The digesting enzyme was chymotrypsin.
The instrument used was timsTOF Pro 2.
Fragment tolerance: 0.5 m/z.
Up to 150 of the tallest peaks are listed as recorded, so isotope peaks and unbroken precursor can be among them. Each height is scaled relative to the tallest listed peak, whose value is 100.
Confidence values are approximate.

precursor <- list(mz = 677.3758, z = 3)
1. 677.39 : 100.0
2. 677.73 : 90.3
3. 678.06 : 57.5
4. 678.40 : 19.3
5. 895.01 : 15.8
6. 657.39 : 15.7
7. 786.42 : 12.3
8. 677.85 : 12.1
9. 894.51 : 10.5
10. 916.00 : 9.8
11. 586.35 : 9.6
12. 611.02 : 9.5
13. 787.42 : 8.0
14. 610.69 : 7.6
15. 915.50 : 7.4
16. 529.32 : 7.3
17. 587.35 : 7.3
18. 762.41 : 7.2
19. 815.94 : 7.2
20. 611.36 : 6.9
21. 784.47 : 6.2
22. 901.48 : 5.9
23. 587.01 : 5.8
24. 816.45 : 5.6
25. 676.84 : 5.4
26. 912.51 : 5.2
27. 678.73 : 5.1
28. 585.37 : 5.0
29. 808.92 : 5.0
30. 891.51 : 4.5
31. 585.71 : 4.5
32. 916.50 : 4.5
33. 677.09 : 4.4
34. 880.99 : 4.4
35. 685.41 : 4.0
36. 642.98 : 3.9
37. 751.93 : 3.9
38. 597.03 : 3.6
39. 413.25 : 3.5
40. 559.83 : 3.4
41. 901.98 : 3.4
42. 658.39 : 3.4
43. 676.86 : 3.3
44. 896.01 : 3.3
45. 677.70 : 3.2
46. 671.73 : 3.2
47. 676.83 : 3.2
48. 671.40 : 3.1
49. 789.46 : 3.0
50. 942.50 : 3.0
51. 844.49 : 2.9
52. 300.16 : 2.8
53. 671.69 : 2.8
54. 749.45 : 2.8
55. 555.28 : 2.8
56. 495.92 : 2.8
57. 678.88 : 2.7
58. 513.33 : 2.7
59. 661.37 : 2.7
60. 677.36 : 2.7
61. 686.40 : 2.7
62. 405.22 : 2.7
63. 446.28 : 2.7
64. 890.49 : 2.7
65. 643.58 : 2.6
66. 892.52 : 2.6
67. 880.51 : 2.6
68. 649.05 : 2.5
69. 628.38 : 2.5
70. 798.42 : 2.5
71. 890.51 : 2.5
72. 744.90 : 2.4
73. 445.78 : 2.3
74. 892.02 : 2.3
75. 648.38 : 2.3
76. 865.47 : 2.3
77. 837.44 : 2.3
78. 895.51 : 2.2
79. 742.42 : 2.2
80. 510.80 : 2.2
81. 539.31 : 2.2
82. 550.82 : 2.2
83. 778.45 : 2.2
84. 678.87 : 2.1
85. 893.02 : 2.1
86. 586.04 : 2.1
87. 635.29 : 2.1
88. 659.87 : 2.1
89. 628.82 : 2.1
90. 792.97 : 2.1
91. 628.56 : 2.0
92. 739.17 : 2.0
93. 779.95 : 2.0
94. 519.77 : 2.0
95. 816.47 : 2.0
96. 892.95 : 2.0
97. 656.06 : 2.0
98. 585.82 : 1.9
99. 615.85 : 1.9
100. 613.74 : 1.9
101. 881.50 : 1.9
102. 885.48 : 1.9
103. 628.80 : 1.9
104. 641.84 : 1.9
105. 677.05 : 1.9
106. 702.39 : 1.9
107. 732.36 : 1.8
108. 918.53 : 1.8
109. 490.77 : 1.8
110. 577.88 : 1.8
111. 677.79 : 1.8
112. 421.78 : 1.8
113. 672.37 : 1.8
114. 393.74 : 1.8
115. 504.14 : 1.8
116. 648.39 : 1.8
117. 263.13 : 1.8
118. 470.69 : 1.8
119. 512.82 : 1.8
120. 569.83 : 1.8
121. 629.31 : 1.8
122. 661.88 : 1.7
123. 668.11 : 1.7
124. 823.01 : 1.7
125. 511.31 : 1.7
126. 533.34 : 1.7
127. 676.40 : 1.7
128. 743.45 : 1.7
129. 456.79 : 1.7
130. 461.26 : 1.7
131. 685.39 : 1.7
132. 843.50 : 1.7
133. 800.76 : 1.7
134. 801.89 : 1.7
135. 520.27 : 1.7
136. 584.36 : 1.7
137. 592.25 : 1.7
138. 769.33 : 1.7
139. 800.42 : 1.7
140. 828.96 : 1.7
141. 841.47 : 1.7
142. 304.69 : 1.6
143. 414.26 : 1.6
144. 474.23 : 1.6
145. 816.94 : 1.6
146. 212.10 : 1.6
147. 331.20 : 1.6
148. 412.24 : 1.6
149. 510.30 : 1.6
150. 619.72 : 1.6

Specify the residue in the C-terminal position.
The residue is glutamate (E).

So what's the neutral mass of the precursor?
The calculation (m/z − 1.00728) × 3 returns 2029.106 Da.

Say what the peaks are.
[(405.22, "y4"), (533.34, "y5 +Q"), (661.37, "y6 +K"), (762.41, "y7 +T"), (890.49, "y8 +K"), (559.83, "y10^2+ +VE"), (815.94, "y16^2+"), (916.00, "y18^2+ +AK"), (611.02, "y18^3+"), (529.32, "b5"), (586.35, "b6 +G"), (784.47, "b8 +VV"), (841.47, "b9 +G"), (912.51, "b10 +A")]

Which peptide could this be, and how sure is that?
SIAKEGVVGAVEKTKQGVTE
Confidence: firm, 99%

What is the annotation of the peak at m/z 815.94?
The ion at m/z 815.94 is y16^2+, corresponding to the last 16 residues (EGVVGAVEKTKQGVTE), charge 2+.

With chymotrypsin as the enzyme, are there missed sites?
Missed cleavages: none.